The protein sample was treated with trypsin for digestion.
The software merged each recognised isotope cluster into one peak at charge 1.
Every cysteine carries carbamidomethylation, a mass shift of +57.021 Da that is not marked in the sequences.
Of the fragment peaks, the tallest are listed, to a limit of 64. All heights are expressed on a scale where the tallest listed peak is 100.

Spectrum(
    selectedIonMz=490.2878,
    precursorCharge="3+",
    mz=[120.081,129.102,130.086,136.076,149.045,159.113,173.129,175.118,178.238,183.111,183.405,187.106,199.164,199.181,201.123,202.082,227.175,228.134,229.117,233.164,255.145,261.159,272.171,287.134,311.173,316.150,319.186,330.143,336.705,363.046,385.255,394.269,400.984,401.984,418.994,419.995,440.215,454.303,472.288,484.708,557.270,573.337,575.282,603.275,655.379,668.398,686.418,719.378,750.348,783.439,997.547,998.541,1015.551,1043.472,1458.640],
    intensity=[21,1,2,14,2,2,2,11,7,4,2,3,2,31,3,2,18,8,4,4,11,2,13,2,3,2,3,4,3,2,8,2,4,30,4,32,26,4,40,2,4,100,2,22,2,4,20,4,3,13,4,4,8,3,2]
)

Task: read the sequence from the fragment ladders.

With a charge of 3+, the precursor at m/z 490.2878 amounts to 1467.842 Da as a neutral molecule.

y series, C-terminal residue first, counted from water plus a proton (19.018):
y1 175.118: +156.100 = R
y2 272.171: +97.053 = P
y3 385.255: +113.084 = L/I
y4 472.288: +87.033 = S
y5 573.337: +101.049 = T
y6 686.418: +113.081 = L/I
y ion 1015.551: +329.133 = an unresolved gap
Intact peptide (MH+) less the final y ion: 453.30 = an unresolved gap

b series, N-terminal end first, starting from the mass of a proton (1.007):
b2 227.175: +226.168 = tentatively L/I + L/I
b4 454.303: +227.128 = a gap that fits A + R, or L/I + N, or Q + V (order open)
b6 655.379: +201.076 = a gap that fits N + S (order open)
b7 783.439: +128.060 = Q

These steps get as far as <226.168><227.128><201.076>QLTSLPR, leaving the gaps open. Leu and Ile weigh the same, so both are written L.

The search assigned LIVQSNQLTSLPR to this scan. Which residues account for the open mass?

The gap of 226.168 is LI, calculated 226.168.
The gap of 227.128 is VQ, calculated 227.127.
The gap of 201.076 is SN, calculated 201.075.
Calculated mass 1467.841 Da; observed 1467.842 Da.

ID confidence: confident, 99%
Peaks accounted for:
- 173.129: int(SL-CO)
- 175.118: y1
- 183.111: int(SL-H2O)
- 199.181: a2
- 201.123: int(SL)
- 202.082: int(SN)
- 227.175: b2
- 228.134: y4-NH3^2+
- 255.145: y2-NH3
- 272.171: y2
- 330.143: int(QSN)
- 385.255: y3
- 454.303: b4
- 472.288: y4
- 573.337: y5
- 655.379: b6
- 668.398: y6-H2O
- 686.418: y6
- 783.439: b7
- 997.547: y9-H2O
- 998.541: y9-NH3
- 1015.551: y9